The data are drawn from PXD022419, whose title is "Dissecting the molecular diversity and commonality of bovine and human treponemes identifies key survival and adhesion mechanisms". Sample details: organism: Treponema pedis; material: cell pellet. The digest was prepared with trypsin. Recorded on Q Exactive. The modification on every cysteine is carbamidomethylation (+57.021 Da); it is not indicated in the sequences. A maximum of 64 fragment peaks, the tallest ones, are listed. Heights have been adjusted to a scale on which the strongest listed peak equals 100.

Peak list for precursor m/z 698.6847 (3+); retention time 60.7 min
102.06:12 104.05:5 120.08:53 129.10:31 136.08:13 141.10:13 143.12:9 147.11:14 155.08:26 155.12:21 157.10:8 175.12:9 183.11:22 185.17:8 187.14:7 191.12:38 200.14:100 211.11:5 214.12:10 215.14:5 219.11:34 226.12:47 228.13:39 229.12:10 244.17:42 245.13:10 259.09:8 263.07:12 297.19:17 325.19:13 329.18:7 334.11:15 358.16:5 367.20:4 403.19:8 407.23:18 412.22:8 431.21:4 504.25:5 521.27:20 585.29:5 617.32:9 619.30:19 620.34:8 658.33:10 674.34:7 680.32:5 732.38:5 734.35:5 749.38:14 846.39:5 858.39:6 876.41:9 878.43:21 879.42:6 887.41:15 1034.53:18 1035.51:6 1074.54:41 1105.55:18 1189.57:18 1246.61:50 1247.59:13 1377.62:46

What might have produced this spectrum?
NITTIDM[Oxidation]ALAGVEEVNYPK
ID confidence: 0.99
Alternatives: none

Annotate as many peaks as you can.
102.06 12 Imm-E
104.05 5 Imm-M
120.08 53 ?
129.10 31 y1-H2O
136.08 13 Imm-Y
141.10 13 ?
143.12 9 ?
147.11 14 y1
155.08 26 ?
155.12 21 ?
157.10 8 ?
175.12 9 ?
183.11 22 ?
185.17 8 ?
187.14 7 ?
191.12 38 ?
200.14 100 a2
211.11 5 b2-NH3
214.12 10 ?
215.14 5 ?
219.11 34 ?
226.12 47 ?
228.13 39 b2
229.12 10 ?
244.17 42 y2
245.13 10 ?
259.09 8 ?
263.07 12 ?
297.19 17 ?
325.19 13 ?
329.18 7 b3
334.11 15 internal DM[Oxidation]A
358.16 5 internal VEE
367.20 4 ?
403.19 8 ?
407.23 18 y3
412.22 8 b4-H2O
431.21 4 y7-NH3^2+
504.25 5 y4-NH3
521.27 20 y4
585.29 5 ?
617.32 9 ?
619.30 19 ?
620.34 8 y5
658.33 10 b6
674.34 7 ?
680.32 5 ?
732.38 5 ?
734.35 5 ?
749.38 14 y6
846.39 5 ?
858.39 6 b8-H2O
876.41 9 b8
878.43 21 y7
879.42 6 ?
887.41 15 ?
1034.53 18 y9
1035.51 6 ?
1074.54 41 ?
1105.55 18 y10
1189.57 18 ?
1246.61 50 ?
1247.59 13 ?
1377.62 46 ?

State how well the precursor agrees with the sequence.
Calculated m/z 698.6856 implies an error of -1.3 ppm.